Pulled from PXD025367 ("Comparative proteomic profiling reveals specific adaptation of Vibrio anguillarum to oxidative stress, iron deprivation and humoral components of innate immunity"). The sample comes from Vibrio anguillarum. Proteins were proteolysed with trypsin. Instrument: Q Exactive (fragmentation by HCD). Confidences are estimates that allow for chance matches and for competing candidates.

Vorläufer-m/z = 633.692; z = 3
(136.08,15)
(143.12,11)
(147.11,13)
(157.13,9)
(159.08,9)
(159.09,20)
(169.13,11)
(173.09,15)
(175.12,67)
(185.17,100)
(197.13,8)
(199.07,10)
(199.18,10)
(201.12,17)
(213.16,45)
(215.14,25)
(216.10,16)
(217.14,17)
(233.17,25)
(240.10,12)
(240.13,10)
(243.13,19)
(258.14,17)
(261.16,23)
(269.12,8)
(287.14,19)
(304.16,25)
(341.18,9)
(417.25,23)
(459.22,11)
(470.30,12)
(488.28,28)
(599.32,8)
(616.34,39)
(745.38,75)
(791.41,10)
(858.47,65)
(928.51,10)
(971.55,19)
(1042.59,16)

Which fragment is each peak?
y1 +R = 175.12, y2 +E = 304.16, y3 +I = 417.25, y4 +A = 488.28, y5 +Q = 616.34, y6 +E = 745.38, y7 +I = 858.47, y8 +L = 971.55, y9 +A = 1042.59, b2 +IV = 213.16, b5 +TGV = 470.30, b10 = 928.51, y2-NH3 = 287.14, y5-NH3 = 599.32, a2 = 185.17, TG internal = 159.08, TA internal = 173.09, VT internal = 201.12, IE-CO internal = 215.14, SQ internal = 216.10, VTG-H2O internal = 240.13, IE internal = 243.13, VTG internal = 258.14

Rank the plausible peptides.
IVTGVTASQALIEQAIER
Confidence: 99%

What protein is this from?
GTP cyclohydrolase 1 type 2 homolog (PL14_02325, A0ABD4QQN4), residues 38 to 55 (other genes whose proteins hold it: 3).